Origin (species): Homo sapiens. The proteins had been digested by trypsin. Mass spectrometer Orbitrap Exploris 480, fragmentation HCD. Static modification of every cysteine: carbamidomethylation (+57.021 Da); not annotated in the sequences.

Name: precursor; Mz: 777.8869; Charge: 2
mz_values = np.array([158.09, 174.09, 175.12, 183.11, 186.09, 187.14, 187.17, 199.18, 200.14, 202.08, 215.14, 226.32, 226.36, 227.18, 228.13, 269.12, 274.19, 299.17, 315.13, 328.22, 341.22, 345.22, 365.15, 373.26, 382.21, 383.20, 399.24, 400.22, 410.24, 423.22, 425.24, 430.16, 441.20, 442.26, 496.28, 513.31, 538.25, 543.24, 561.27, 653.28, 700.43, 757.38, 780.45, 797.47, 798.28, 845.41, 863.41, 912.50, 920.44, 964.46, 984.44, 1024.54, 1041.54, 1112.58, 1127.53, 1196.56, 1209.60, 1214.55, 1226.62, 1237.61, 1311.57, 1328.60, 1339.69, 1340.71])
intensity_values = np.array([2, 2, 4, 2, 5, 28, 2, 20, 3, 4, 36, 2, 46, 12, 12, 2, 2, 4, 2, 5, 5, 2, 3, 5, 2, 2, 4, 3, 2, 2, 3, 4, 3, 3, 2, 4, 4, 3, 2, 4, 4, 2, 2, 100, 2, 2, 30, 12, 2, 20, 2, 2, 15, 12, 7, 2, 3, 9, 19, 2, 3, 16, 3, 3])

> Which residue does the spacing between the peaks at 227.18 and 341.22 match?
Between the peaks lies a gap of 114.04, matching asparagine (N), for which the residue mass is 114.04.

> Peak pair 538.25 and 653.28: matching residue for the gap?
Gap of 115.03 observed, consistent with residue mass 115.03 for aspartate (D).

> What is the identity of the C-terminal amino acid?
K = lysine.

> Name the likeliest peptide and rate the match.
ILNSYTPIDDFEK
Certainty: almost certain
Next best: none close

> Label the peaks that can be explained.
199.18 is a2+, 227.18 is b2+, 341.22 is b3+, 365.15 is internal-NSY, 410.24 is b4-H2O+, 423.22 is y3+, 441.20 is internal-PIDD, 538.25 is y4+, 653.28 is y5+, 845.41 is y7-H2O+, 863.41 is y7+, 964.46 is y8+, 1127.53 is y9+, 1214.55 is y10+, 1311.57 is y11-NH3+, 1328.60 is y11+

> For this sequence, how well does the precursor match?
The theoretical value, m/z 777.8879, yields a relative error of -1.3 ppm.

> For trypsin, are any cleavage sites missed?
Zero missed sites.